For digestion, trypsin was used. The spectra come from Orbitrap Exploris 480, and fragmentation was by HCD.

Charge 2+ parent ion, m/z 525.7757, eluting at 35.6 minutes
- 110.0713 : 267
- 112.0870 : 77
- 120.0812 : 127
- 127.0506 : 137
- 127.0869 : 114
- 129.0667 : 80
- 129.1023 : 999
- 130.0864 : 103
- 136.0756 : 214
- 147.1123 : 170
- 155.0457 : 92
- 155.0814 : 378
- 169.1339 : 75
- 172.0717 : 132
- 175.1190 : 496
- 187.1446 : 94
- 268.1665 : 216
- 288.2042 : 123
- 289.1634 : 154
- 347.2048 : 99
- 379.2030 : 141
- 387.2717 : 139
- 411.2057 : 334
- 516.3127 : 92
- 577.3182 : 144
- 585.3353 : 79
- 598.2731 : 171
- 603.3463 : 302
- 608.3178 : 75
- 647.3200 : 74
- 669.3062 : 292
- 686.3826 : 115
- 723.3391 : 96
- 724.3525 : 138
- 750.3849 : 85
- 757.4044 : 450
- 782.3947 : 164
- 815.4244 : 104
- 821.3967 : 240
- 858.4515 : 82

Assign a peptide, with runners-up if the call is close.
KTPM[Oxidation]AMLSR, probability 90%; alternatively KTPMAM[Oxidation]LSR, probability 10%
These differ only in where the modification sits.

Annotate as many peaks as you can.
immonium R-NH3 = 112.0870 | y1+ = 175.1190 | y5++ = 289.1634 | y7++ = 411.2057 | y5+ = 577.3182 | y6+ = 724.3525 | y7-CH4SO+ = 757.4044 | y7+ = 821.3967 | y8-CH4SO+ = 858.4515

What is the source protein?
Gephyrin (BmGphn, A0A2Z6BY24), residues 107 to 115.

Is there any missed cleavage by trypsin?
1, after K1.

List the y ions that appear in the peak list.
y1, y5, y6 and y7.